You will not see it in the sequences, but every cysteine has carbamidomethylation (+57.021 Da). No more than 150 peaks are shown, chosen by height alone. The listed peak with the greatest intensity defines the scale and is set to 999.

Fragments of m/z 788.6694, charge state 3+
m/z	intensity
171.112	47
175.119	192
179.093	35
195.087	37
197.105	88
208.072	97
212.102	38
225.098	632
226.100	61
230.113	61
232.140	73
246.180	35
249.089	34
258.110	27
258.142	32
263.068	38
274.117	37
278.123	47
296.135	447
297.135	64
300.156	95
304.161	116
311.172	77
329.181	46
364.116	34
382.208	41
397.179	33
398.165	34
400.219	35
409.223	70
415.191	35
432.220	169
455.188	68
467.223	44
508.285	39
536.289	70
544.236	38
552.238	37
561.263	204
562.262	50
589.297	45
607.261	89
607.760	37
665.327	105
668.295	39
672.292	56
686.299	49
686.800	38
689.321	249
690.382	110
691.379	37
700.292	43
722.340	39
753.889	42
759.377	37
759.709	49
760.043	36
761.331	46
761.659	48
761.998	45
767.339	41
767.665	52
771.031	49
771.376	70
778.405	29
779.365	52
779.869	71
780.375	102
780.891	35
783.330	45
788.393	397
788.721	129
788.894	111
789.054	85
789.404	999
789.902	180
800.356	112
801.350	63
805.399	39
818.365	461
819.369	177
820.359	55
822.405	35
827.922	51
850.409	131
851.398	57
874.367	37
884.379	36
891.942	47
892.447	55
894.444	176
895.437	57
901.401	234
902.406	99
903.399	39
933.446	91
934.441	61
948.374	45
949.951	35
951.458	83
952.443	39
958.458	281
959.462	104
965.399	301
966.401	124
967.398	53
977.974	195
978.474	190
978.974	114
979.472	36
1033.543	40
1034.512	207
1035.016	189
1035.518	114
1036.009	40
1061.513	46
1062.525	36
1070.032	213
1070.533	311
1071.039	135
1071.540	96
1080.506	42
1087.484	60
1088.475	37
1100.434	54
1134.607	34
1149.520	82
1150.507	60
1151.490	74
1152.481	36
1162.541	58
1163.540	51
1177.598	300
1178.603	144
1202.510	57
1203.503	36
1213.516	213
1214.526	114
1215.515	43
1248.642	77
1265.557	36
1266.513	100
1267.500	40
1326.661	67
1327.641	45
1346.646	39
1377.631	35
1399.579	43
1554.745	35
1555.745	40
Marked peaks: 171.112 b2; 175.119 y1; 212.102 int GAT-H2O; 230.113 int GAT; 300.156 b3; 304.161 y2; 364.116 int TM(+15.99)D; 415.191 y3-NH3; 432.220 y3; 467.223 b10-H2O(2+); 508.285 a5; 536.289 b5; 544.236 y4-NH3; 561.263 y4; 562.262 y4 isotope; 607.261 b12(2+); 607.760 b12(2+) isotope; 665.327 b6; 672.292 y5-NH3; 689.321 y5; 700.292 b13(2+); 722.340 b7; 767.339 precursor-CH4SO(3+); 779.365 b8; 800.356 y6-H2O; 818.365 y6; 819.369 y6 isotope; 850.409 b9; 901.401 y7-CH4SO; 902.406 y7-CH4SO isotope; 933.446 b10-H2O; 934.441 b10-H2O isotope; 948.374 y7-NH3; 951.458 b10; 965.399 y7; 966.401 y7 isotope; 967.398 y7 2nd isotope; 1087.484 y8-CH4SO; 1149.520 b12-CH4SO; 1151.490 y8; 1202.510 y9-CH4SO; 1203.503 y9-CH4SO isotope; 1213.516 b12; 1214.526 b12 isotope; 1266.513 y9; 1399.579 b13
Peptide call: IGEVHEGGATM(+15.99)DWM(+15.99)EQEQER
Confidence: 99%
Modified residues: oxidation on M11 and oxidation on M14
Calculated monoisotopic mass: 2362.9794 Da
Mass error: +2.9 ppm
Cleavages seen: 17 of 19
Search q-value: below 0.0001
Organism: Frankia alni
Measured neutral mass: 2362.986 Da
Order not shown by the fragments: I1-G2, V4-H5

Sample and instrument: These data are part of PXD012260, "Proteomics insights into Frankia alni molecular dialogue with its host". Sample species: Frankia alni ACN14a. Sample conditions: strain: ACN14a. Enzyme used for proteolysis: trypsin. MS/MS acquired on Q Exactive.